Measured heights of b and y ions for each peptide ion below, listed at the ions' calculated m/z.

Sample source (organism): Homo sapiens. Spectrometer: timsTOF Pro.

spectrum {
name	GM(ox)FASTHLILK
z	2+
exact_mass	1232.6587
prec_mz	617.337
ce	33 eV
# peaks
m=205.064;h=55 b2,
m=260.197;h=100 y2,
m=373.281;h=55 y3,
m=486.365;h=59 y4,
m=623.424;h=77 y5,
m=724.472;h=66 y6,
m=748.308;h=49 b7,
m=811.504;h=84 y7,
m=861.392;h=42 b8,
m=882.541;h=49 y8,
m=1029.609;h=14 y9
}

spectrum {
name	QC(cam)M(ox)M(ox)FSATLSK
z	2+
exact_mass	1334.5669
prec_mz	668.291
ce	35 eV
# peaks
m=234.145;h=43 y2,
m=347.229;h=64 y3,
m=448.277;h=42 y4,
m=519.314;h=82 y5,
m=606.346;h=100 y6,
m=753.414;h=70 y7,
m=888.305;h=42 b7,
m=900.450;h=33 y8,
m=1047.485;h=70 y9,
m=1102.437;h=19 b9
}

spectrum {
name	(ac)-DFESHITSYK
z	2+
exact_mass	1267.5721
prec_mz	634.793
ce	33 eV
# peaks
m=305.113;h=94 b2,
m=310.176;h=64 y2,
m=397.208;h=100 y3,
m=434.156;h=74 b3,
m=498.256;h=76 y4,
m=521.188;h=43 b4,
m=611.340;h=91 y5,
m=658.247;h=23 b5,
m=748.399;h=83 y6,
m=771.331;h=72 b6,
m=835.431;h=96 y7,
m=872.378;h=20 b7,
m=959.411;h=70 b8,
m=964.473;h=43 y8,
m=1122.474;h=9 b9
}

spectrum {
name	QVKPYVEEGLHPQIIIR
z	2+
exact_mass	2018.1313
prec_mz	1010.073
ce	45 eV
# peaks
m=228.134;h=78 b2,
m=288.203;h=92 y2,
m=356.229;h=30 b3,
m=401.287;h=37 y3,
m=616.345;h=60 b5,
m=642.430;h=36 y5,
m=715.414;h=58 b6,
m=739.482;h=100 y6,
m=844.456;h=13 b7,
m=876.541;h=51 y7,
m=1030.520;h=51 b9,
m=1046.647;h=45 y9,
m=1143.604;h=63 b10,
m=1280.663;h=23 b11,
m=1304.732;h=72 y11,
m=1663.917;h=12 y14
}

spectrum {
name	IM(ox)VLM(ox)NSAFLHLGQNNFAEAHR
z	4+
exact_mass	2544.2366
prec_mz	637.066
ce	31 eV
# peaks
m=261.127;h=70 b2,
m=312.178;h=44 y2,
m=360.195;h=53 b3,
m=365.685;h=87 y6^2+,
m=383.215;h=72 y3,
m=422.707;h=51 y7^2+,
m=473.279;h=23 b4,
m=512.258;h=100 y4,
m=572.268;h=29 y10^2+,
m=583.295;h=76 y5,
m=620.315;h=17 b5,
m=628.810;h=52 y11^2+,
m=645.323;h=21 b11^2+,
m=697.340;h=75 y12^2+,
m=730.363;h=51 y6,
m=730.375;h=51 b13^2+,
m=734.358;h=36 b6,
m=821.390;h=38 b7,
m=844.406;h=51 y7,
m=851.426;h=23 b15^2+,
m=862.934;h=45 y15^2+,
m=892.427;h=20 b8,
m=906.450;h=68 y16^2+,
m=908.448;h=40 b16^2+,
m=958.449;h=9 y8,
m=963.472;h=41 y17^2+,
m=981.982;h=80 b17^2+,
m=1036.990;h=45 y18^2+,
m=1039.495;h=35 b9,
m=1143.529;h=31 y10,
m=1256.613;h=8 y11
}

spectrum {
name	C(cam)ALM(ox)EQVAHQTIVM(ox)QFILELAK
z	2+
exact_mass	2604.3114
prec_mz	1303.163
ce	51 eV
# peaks
m=331.234;h=100 y3,
m=345.159;h=37 b3,
m=460.277;h=71 y4,
m=492.194;h=60 b4,
m=573.361;h=54 y5,
m=621.237;h=31 b5,
m=686.445;h=35 y6,
m=919.401;h=20 b8
}

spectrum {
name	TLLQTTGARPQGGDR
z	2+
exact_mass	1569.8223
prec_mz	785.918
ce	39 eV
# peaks
m=215.139;h=95 b2,
m=328.223;h=64 b3,
m=557.329;h=76 b5,
m=629.300;h=64 y6,
m=785.401;h=77 y7,
m=786.436;h=100 b8,
m=913.460;h=53 y9,
m=942.537;h=32 b9,
m=1014.508;h=12 y10,
m=1167.648;h=23 b11,
m=1281.691;h=36 b13,
m=1396.718;h=22 b14
}

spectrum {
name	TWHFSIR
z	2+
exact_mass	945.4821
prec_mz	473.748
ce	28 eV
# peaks
m=288.134;h=19 b2,
m=375.235;h=40 y3,
m=425.193;h=29 b3,
m=522.303;h=99 y4,
m=659.294;h=4 b5,
m=659.362;h=100 y5,
m=845.442;h=17 y6
}